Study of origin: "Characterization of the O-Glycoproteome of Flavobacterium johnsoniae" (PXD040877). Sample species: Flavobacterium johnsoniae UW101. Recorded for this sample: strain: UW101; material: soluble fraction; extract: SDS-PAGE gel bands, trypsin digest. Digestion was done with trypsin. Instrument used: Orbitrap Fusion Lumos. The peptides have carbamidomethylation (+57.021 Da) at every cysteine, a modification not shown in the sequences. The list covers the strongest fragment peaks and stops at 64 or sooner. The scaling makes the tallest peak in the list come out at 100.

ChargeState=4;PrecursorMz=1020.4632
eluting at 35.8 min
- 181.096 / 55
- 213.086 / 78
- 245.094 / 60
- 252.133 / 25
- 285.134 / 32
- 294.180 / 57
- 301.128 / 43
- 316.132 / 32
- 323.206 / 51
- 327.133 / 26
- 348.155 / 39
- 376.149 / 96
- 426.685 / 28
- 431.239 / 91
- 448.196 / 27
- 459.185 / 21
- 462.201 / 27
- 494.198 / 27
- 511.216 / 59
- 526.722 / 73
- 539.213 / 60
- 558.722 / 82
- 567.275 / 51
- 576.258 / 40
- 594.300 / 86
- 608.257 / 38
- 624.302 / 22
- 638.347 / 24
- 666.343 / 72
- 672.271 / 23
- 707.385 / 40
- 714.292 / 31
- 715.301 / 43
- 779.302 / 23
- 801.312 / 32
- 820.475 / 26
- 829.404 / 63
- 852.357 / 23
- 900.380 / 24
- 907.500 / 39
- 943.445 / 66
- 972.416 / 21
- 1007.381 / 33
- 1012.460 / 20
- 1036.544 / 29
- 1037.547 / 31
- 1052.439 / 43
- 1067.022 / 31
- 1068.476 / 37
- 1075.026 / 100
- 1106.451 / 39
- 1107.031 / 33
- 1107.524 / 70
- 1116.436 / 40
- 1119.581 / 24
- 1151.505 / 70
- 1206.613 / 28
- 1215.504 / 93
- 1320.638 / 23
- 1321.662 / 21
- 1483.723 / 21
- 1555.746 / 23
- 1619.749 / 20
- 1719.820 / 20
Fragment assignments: 294.180 (y2 +FK) | 431.239 (y3 +H) | 594.300 (y4 +Y) | 707.385 (y5 +I) | 820.475 (y6 +L) | 907.500 (y7 +S) | 1036.544 (y8 +E) | 1107.031 (y18^2) | 245.094 (b2 +M[Oxidation]P) | 316.132 (b3 +A) | 779.302 (b7) | 494.198 (b9^2 +HA) | 1116.436 (b10 +E) | 558.722 (b10^2) | 1215.504 (b11 +V) | 608.257 (b11^2) | 714.292 (b13^2 +PD) | 1119.581 (y9-64) | 1206.613 (y10-64) | 1483.723 (y12-64) | 1075.026 (y18-64^2) | 181.096 (b2-64) | 252.133 (b3-64) | 715.301 (b7-64) | 852.357 (b8-64) | 1052.439 (b10-64) | 1151.505 (b11-64) | 323.206 (PPK internal) | 376.149 (PDY internal) | 448.196 (YHF internal) | 539.213 (PDYY internal) | 567.275 (PPKED internal) | 666.343 (PPKEDV internal) | 1037.547 (y8 iso1) | 1107.524 (y18^2 iso1)
Possible sequences:
- M[Oxidation]PAGNEYHAEVPDYYLPPKEDVYNSM[Oxidation]ESLIYHFK [0.90]
PTMs: oxidation on M1 and oxidation on M26
Elemental formula: C186H264N42O58S2
Error: -5.0 ppm
From protein: NADH-quinone oxidoreductase subunit D (nuoD, A5FKI7)
Residues: 299-332
Observed mass: 4077.824 Da
Residues whose order the peaks leave open: M1-P2, G4-Y7, H8-A9, P12-D13, Y14-L16, P17-M26, F33-K34